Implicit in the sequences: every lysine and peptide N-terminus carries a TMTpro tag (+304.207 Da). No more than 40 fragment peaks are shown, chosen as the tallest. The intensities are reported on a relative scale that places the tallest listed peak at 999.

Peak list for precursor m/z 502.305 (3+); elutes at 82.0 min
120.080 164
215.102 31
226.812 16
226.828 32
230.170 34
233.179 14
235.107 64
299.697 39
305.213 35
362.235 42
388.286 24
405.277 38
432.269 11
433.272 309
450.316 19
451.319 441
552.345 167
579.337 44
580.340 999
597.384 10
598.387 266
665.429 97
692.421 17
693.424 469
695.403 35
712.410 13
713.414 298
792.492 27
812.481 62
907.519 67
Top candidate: GAFIVDFK - confident, 99%
Monoisotopic mass: 1503.8946 Da
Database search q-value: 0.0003
Organism: Bdellovibrio bacteriovorus
Observed mass: 1503.893 Da
Residues whose order the peaks leave open: none
Interpreted peaks: 580.340 [b3], 693.424 [b4], 451.319 [y1], 433.272 [b2], 713.414 [y3], 598.387 [y2], 552.345 [a3], 120.080 [imm. F], 665.429 [a4], 907.519 [b6], 812.481 [y4], 362.235 [b1], 299.697 [y2^2+], 405.277 [a2], 695.403 [y3-H2O], 305.213 [intact tag], 215.102 [int. VD], 792.492 [b5]

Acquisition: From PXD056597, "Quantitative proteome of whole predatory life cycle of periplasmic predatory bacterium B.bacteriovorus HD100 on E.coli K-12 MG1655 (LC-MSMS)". Source organism: Bdellovibrio bacteriovorus HD100. Sample details: strain: HD100 and K-12 MG1655; material: cell pellet; genotype: wild type; medium: Ca/HEPES buffer. The digest was prepared with trypsin. The mass spectrometer used for acquisition was Orbitrap Fusion Lumos.